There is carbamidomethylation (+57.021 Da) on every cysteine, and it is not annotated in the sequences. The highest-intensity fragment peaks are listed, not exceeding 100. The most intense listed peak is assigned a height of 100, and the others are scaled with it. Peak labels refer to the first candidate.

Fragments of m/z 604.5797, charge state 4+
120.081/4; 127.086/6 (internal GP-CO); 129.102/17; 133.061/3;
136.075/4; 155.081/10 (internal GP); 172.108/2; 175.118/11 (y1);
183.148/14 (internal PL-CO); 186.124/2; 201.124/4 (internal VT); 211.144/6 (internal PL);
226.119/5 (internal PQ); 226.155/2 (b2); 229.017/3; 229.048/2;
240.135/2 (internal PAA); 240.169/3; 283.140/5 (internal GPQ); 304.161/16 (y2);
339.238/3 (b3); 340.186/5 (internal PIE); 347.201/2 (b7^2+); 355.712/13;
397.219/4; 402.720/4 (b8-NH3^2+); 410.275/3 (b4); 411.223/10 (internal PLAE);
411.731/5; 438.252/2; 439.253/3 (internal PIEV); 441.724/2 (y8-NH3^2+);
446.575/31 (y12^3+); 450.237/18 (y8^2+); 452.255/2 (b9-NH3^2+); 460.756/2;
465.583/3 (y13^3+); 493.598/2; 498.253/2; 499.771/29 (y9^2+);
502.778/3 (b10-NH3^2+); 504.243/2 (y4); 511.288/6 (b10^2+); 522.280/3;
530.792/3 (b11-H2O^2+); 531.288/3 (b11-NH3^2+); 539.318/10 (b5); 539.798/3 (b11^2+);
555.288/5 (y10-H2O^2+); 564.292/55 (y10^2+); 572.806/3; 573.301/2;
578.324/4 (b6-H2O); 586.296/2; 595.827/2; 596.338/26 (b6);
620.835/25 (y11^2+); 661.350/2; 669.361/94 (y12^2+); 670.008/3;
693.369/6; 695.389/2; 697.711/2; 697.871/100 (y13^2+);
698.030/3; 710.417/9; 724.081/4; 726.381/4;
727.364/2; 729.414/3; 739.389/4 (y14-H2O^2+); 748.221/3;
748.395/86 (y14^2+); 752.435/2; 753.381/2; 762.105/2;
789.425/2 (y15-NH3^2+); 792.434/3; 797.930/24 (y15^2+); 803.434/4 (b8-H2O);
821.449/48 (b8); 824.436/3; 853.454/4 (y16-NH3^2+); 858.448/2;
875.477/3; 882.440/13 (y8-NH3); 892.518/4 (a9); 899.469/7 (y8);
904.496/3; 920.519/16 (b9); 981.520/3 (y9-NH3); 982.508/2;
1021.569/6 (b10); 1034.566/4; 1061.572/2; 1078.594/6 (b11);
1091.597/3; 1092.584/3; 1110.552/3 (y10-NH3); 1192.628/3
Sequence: KPLAEGPQVTGPIEVPAARAEER
Match confidence: secure
Elemental formula: C105H175N31O34 | Calculated mass: 2414.2918 Da | Mass error: -0.9 ppm | Explained intensity: 83% | Cleavages seen: 17 of 22 | Organism: Homo sapiens

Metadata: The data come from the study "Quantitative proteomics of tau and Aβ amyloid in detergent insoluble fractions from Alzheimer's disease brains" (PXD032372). The sample under study is from Homo sapiens. Sample conditions: material: frontal cortex; clinical group: Alzheimer's disease. The protease here was Lys-N. Spectra were acquired by HCD fragmentation; the instrument was Orbitrap Eclipse.